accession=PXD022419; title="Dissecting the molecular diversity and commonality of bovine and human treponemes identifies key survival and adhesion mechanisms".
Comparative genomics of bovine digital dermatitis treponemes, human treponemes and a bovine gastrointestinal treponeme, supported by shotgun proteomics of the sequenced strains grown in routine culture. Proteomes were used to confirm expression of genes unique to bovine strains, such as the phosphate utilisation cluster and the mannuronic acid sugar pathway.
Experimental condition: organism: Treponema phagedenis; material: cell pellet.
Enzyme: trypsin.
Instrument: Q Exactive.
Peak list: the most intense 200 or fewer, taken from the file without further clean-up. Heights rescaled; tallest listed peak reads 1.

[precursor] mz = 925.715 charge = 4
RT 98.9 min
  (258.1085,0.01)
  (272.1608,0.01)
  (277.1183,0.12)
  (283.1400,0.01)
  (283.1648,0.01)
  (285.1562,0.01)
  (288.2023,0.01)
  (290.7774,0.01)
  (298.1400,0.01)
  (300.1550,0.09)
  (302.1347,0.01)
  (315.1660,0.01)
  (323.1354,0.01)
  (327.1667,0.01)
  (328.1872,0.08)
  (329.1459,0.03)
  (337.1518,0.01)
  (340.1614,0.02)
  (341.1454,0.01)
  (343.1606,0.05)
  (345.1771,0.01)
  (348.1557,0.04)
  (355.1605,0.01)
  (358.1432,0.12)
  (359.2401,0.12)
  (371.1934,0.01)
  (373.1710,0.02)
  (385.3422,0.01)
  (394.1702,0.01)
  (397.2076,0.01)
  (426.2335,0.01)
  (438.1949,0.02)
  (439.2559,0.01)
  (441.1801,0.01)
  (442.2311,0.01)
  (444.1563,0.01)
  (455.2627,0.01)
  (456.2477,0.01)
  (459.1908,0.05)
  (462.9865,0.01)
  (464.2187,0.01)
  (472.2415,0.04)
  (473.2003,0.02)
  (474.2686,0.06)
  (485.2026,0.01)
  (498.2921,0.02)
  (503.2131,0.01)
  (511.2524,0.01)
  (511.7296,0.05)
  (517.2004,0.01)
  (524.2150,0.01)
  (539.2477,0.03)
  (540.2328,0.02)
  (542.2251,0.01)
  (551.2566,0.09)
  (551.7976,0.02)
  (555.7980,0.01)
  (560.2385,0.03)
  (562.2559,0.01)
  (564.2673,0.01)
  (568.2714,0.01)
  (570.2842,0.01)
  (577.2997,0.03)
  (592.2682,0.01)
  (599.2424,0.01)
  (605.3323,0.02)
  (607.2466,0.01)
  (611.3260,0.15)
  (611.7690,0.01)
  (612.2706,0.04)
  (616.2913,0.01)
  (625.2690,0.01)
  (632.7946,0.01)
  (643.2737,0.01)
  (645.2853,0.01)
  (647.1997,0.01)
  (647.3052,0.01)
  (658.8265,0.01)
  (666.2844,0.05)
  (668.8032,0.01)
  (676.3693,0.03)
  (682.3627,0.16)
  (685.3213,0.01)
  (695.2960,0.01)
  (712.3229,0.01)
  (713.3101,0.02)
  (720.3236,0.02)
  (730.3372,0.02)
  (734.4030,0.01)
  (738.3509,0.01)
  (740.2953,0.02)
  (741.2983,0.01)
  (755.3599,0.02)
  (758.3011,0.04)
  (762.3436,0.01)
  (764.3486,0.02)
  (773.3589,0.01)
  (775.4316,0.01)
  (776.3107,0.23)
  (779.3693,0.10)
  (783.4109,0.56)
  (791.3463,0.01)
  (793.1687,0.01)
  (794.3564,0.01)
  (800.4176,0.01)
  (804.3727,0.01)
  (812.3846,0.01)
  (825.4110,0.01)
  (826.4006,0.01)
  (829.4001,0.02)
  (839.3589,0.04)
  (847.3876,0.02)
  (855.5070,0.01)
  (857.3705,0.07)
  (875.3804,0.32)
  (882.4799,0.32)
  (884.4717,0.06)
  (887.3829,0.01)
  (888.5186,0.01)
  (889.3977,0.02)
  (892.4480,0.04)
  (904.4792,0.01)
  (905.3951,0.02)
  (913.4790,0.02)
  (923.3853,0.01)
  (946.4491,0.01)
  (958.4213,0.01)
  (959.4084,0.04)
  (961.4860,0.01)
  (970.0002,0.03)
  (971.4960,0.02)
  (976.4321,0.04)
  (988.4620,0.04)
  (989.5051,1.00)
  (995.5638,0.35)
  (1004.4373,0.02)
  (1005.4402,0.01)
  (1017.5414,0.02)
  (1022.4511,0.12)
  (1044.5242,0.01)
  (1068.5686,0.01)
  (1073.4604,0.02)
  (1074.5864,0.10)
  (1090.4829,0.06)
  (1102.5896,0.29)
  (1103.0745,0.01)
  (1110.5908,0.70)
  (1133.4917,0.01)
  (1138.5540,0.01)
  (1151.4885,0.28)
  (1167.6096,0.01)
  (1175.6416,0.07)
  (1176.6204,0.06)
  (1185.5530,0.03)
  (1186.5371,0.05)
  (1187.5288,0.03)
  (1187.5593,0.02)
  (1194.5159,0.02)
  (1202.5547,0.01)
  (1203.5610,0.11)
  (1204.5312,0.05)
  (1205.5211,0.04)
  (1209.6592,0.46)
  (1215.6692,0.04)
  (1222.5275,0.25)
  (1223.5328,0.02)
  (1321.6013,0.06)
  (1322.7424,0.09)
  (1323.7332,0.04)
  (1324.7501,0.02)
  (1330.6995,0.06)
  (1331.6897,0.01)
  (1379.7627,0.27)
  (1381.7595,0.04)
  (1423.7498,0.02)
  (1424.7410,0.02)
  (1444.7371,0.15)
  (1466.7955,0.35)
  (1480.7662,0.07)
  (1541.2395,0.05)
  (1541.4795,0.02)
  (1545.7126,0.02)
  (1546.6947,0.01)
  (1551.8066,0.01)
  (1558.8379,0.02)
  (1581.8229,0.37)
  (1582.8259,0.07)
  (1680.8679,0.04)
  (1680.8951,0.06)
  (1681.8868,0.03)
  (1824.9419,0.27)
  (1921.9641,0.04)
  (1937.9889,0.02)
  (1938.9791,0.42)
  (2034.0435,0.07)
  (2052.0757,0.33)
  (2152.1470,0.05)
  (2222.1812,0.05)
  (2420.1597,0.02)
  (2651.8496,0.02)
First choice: DVIPMETTTDVFEAVINGSVDSGIVDLVTAHDAIR
Confidence in the match: confident, 98%
PTMs: none
Backbone bonds with an ion: 24 of 34
Source protein: ABC transporter, substrate-binding protein, family 3 (FUT82_08315, A0A0B7H0C1)
Precursor neutral mass: 3698.831 Da
Residues whose order the peaks leave open: D1-I3, P4-E6, D10-V11, F12-E13, A14-V15, I34-R35
Peak identities:
m/z 288.2023: y2 +IR
m/z 359.2401: y3 +A
m/z 474.2686: y4 +D
m/z 611.3260: y5 +H
m/z 682.3627: y6 +A
m/z 783.4109: y7 +T
m/z 882.4799: y8 +V
m/z 995.5638: y9 +L
m/z 1110.5908: y10 +D
m/z 555.7980: y10^2
m/z 1209.6592: y11 +V
m/z 605.3323: y11^2
m/z 1322.7424: y12 +I
m/z 1379.7627: y13 +G
m/z 1466.7955: y14 +S
m/z 1581.8229: y15 +D
m/z 1680.8951: y16 +V
m/z 884.4717: y17^2 +S
m/z 1824.9419: y18 +G
m/z 1938.9791: y19 +N
m/z 970.0002: y19^2
m/z 2052.0757: y20 +I
m/z 2222.1812: y22 +AV
m/z 328.1872: b3 +DVI
m/z 685.3213: b6 +PME
m/z 988.4620: b9 +TTT
m/z 1202.5547: b11 +DV
m/z 1921.9641: y19-NH3
m/z 961.4860: y19-NH3^2
m/z 1017.5414: y20-H2O^2
m/z 1102.5896: y22-H2O^2
m/z 1103.0745: y22-NH3^2
m/z 1167.6096: y23-NH3^2
m/z 272.1608: internal-VTA
m/z 277.1183: internal-FE
m/z 285.1562: internal-ING
m/z 300.1550: internal-EAV
m/z 302.1347: internal-SVD
m/z 348.1557: internal-FEA
m/z 358.1432: internal-PME
m/z 373.1710: internal-DSGI
m/z 459.1908: internal-PMET
m/z 560.2385: internal-PMETT
m/z 1582.8259: y15+i
m/z 1681.8868: y16+i